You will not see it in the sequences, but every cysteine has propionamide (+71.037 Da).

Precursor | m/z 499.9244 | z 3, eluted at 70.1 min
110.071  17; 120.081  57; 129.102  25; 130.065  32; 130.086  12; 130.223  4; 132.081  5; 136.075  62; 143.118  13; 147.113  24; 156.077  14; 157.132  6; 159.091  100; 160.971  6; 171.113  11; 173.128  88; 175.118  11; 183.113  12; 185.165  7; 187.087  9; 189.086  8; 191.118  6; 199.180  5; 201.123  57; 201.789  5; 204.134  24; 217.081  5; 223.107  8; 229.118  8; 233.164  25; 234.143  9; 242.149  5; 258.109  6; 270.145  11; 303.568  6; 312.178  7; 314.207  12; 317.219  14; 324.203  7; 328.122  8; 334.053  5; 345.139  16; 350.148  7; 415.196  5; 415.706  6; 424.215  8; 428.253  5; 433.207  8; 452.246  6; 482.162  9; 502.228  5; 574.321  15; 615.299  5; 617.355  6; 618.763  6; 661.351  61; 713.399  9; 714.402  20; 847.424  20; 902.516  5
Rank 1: TVLSSYWSEQLGK (99%)
Molecular formula: C68H104N16O22
Calculated monoisotopic mass: 1496.7511 Da
Explained intensity: 63%
Bond coverage: 8 of 12
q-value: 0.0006
Neutral mass: 1496.751 Da
Specificity: one end was not made by the enzyme
Residues the ladder does not order: T1-V2, S4-Y6, E9-Q10
Fragment assignments: 129.102 y1-H2O, 130.086 y1-NH3, 136.075 Imm-Y, 143.118 int. LG-CO, 147.113 y1, 159.091 Imm-W, 171.113 int. LG, 173.128 a2, 183.113 b2-H2O, 189.086 int. SE-CO, 201.123 b2, 204.134 y2, 217.081 int. SE, 242.149 int. QL, 258.109 int. EQ, 314.207 b3, 317.219 y3, 345.139 int. SEQ, 350.148 int. YW, 415.706 y7-NH3 2+, 424.215 y7 2+, 428.253 y4-NH3, 574.321 y5, 661.351 y6, 847.424 y7

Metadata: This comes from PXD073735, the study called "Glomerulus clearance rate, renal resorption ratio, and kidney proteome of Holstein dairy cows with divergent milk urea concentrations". Biological source: Bos taurus. Conditions of this sample: strain: German Holstein; material: kidney cortex and medulla; medium: total mixed ration, 15% crude protein. Cleaved with trypsin. Mass spectrometer used: Q Exactive HF.